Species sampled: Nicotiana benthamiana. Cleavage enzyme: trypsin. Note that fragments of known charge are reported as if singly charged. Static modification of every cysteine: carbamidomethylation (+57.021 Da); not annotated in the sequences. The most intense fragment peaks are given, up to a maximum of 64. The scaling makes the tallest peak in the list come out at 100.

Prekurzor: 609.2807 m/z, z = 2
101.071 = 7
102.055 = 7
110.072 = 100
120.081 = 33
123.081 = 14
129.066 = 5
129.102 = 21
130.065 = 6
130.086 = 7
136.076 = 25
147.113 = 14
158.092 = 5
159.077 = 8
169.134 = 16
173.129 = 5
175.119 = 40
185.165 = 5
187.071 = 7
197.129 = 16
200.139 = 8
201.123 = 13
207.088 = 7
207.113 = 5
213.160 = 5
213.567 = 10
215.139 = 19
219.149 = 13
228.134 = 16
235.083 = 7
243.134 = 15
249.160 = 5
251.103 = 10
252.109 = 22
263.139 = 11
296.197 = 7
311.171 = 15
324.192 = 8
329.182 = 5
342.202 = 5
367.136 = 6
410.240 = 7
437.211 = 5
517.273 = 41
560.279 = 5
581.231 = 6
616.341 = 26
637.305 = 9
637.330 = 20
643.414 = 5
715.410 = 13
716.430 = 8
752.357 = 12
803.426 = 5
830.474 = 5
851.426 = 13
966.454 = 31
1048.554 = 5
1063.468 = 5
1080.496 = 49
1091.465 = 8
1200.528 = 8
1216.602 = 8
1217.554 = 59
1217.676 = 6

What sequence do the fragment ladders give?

The precursor, m/z 609.2807 with charge state 2+, has neutral mass 1216.547 Da.

Series: y; read from: C-terminus; start: water plus a proton (19.018):
y1 175.119: +156.101 = R
y3 437.211: +262.092 = a gap that could be D + F, or M + M
y5 637.330: +200.119 = a gap that could be L/I + S, or T + V
y6 752.357: +115.027 = D
y7 851.426: +99.069 = V
y8 966.454: +115.028 = D
y9 1080.496: +114.042 = N
From the final y ion to the whole peptide (MH+): 137.06 = H

Beginning at a proton (1.007), read the b ions from the N-terminus:
b2 252.109: +251.102 = a gap that could be H + N
b3 367.136: +115.027 = D
b5 581.231: +214.095 = a gap that could be D + V

Putting the steps together: HNDVD[200.119][262.092]R. This is not a full sequence.

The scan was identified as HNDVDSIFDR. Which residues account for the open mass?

Gap 200.119 -> SI (200.116)
Gap 262.092 -> FD (262.095)
Calculated mass 1216.547 Da; observed 1216.547 Da.

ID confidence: 0.99
What each peak is: y1 (175.119), y3 (437.211), y5 (637.330), y6 (752.357), y7 (851.426), y8 (966.454), y9 (1080.496), b2 (252.109), b3 (367.136), b5 (581.231), y1-17 (158.092), y9-17 (1063.468), b2-17 (235.083), p (1217.554), imm(H) (110.072), imm(F) (120.081)